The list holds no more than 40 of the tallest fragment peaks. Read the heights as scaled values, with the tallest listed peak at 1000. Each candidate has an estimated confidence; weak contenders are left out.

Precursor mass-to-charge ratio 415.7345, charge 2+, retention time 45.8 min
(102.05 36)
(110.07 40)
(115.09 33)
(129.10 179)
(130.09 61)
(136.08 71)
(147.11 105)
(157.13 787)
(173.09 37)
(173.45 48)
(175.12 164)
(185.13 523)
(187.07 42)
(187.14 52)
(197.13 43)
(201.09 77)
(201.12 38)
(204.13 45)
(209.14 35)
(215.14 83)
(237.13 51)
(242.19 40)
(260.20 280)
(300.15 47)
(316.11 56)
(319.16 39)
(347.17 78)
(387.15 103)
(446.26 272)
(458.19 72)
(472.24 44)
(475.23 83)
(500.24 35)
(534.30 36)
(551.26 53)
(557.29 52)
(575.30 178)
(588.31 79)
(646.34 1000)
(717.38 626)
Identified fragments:
* 147.11 = y1 +K
* 260.20 = y2 +L
* 446.26 = y4 +GE
* 575.30 = y5 +E
* 646.34 = y6 +A
* 717.38 = y7 +A
* 185.13 = b2 +LA
* 129.10 = y1-H2O
* 130.09 = y1-NH3
* 242.19 = y2-H2O
* 557.29 = y5-H2O
* 157.13 = a2
* 173.09 = int(AE-CO)
* 187.07 = int(EG)
* 201.09 = int(AE)
* 300.15 = int(GEL)
* 316.11 = int(EGE)
* 387.15 = int(AEGE)
* 102.05 = imm. E
Ranked matches:
  LAAEGELK | 0.99
PTMs: none; Calculated mass: 829.4545 Da; Intensity explained: 79%; Bonds covered: 6 of 7; Protein match: Glucose-1-phosphate cytidylyltransferase (rfbF, C0D8H5); Residues the ladder does not order: G5-E6

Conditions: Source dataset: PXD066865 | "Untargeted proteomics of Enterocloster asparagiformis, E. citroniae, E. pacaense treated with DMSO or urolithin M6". enzyme=trypsin. Acquisition was done on Orbitrap Fusion.